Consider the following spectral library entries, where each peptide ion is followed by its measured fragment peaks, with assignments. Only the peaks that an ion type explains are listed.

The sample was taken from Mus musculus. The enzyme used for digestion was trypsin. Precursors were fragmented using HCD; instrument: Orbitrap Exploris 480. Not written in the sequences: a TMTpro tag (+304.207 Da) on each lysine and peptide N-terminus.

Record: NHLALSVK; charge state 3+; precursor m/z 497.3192
157.134: 35 "int(LA-CO)", 173.129: 11 "int(LS-CO)", 185.129: 35 "int(LA)", 201.124: 18 "int(LS)", 251.151: 14 "int(HL)", 254.151: 14 "int(ALS-H2O)", 272.162: 12 "int(ALS)", 278.663: 799 "b2++", 305.215: 82 "tag ion", 326.692: 23 "b3-NH3++"
335.205: 341 "b3++", 362.210: 17 "b4-NH3++", 370.724: 279 "b4++", 391.264: 42 "a1+", 419.259: 678 "b1+", 427.266: 16 "b5++", 451.322: 442 "y1+", 461.777: 38 "b6-H2O++", 470.782: 11 "b6++", 528.324: 183 "a2+"
539.292: 62 "b2-NH3+", 550.391: 172 "y2+", 556.319: 999 "b2+", 619.412: 56 "y3-H2O+", 637.423: 351 "y3+", 641.408: 16 "a3+", 669.404: 58 "b3+", 732.499: 10 "y4-H2O+", 740.441: 51 "b4+", 750.507: 161 "y4+"
821.545: 146 "y5+", 853.525: 15 "b5+", 922.546: 16 "b6-H2O+", 934.631: 12 "y6+"
Conf.: near certain

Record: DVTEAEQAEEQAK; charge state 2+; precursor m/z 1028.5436
305.215: 129 "tag ion", 420.243: 546 "b1+", 451.321: 999 "y1+", 519.314: 196 "b2+", 522.359: 354 "y2+", 620.365: 178 "b3+", 749.404: 580 "b4+", 779.463: 218 "y4+", 820.440: 289 "b5+", 908.511: 141 "y5+"
949.486: 330 "b6+", 979.543: 313 "y6+", 1077.546: 276 "b7+", 1107.605: 202 "y7+", 1236.646: 175 "y8+", 1406.668: 262 "b10+"
Conf.: near certain

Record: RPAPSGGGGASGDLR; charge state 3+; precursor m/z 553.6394
141.103: 22 "int(PA-CO)", 145.062: 17 "int(SG)", 157.098: 28 "int(PS-CO)", 157.110: 23 "y1-H2O+", 158.094: 39 "y1-NH3+", 167.083: 21 "int(PS-H2O)", 169.099: 23 "int(PA)", 175.120: 233 "y1+", 185.094: 34 "int(PS)", 198.089: 21 "int(GAS-H2O)"
216.099: 16 "int(GAS)", 260.090: 35 "int(SGD)", 271.179: 89 "y2-NH3+", 286.142: 18 "int(GDL)", 288.205: 999 "y2+", 305.217: 27 "tag ion", 363.736: 23 "b4++", 515.753: 36 "y12++", 521.296: 42 "b9++", 547.290: 26 "y5+"
556.815: 50 "b10++", 600.331: 47 "b11++", 612.384: 95 "b3-NH3+", 628.843: 27 "b12++", 675.346: 19 "y7+", 677.351: 26 "b13-H2O++", 686.356: 310 "b13++", 789.392: 36 "y9+", 846.414: 75 "y10+", 852.516: 21 "b6-H2O+"
933.447: 85 "y11+", 1030.500: 77 "y12+", 1198.593: 108 "y14+"
Conf.: near certain

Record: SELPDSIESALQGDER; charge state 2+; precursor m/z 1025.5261
175.120: 712 "y1+", 300.121: 151 "int(PDS)", 304.164: 723 "y2+", 305.217: 911 "tag ion", 392.250: 184 "b1+", 476.214: 128 "y4+", 493.299: 186 "a2+", 521.294: 548 "b2+", 634.378: 420 "b3+", 875.430: 181 "y8+"
933.491: 202 "b6+", 1204.590: 999 "y11+", 1416.675: 419 "y13+", 1529.753: 154 "y14+"
Conf.: near certain